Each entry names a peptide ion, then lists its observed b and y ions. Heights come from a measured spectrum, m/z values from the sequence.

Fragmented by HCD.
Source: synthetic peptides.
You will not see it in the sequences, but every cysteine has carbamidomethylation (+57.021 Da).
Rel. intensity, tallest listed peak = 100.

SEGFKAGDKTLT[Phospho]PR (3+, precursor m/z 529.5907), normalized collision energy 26
175.119;4 = y1,
217.082;31 = b2,
272.172;100 = y2,
274.103;10 = b3,
334.162;5 = y5^2+,
398.210;6 = y6^2+,
453.186;8 = y3,
460.727;4 = b9^2+,
519.753;7 = y9^2+,
566.270;10 = y4,
583.800;9 = y10^2+,
657.334;5 = y11^2+,
667.317;14 = y5,
685.845;68 = y12^2+,
792.352;7 = b8,
920.447;9 = b9

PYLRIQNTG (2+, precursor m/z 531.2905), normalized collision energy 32
177.087;24 = y2,
261.123;33 = b2,
265.658;4 = b4^2+,
291.130;5 = y3,
386.229;21 = b6^2+,
443.251;31 = b7^2+,
493.775;5 = b8^2+,
530.309;23 = b4,
643.393;12 = b5,
688.374;21 = y6,
771.451;49 = b6,
801.458;96 = y7,
885.494;52 = b7,
964.521;100 = y8

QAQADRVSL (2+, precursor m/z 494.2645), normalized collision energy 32
132.102;29 = y1,
200.103;21 = b2,
219.134;37 = y2,
328.162;5 = b3,
428.717;37 = b8^2+,
474.303;21 = y4,
589.330;38 = y5,
660.367;100 = y6,
788.426;80 = y7,
856.427;3 = b8,
859.463;26 = y8

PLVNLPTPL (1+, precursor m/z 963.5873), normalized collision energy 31
211.144;39 = b2,
229.155;68 = y2,
310.213;26 = b3,
424.255;100 = b4,
427.255;27 = y4,
537.340;84 = b5,
735.440;14 = b7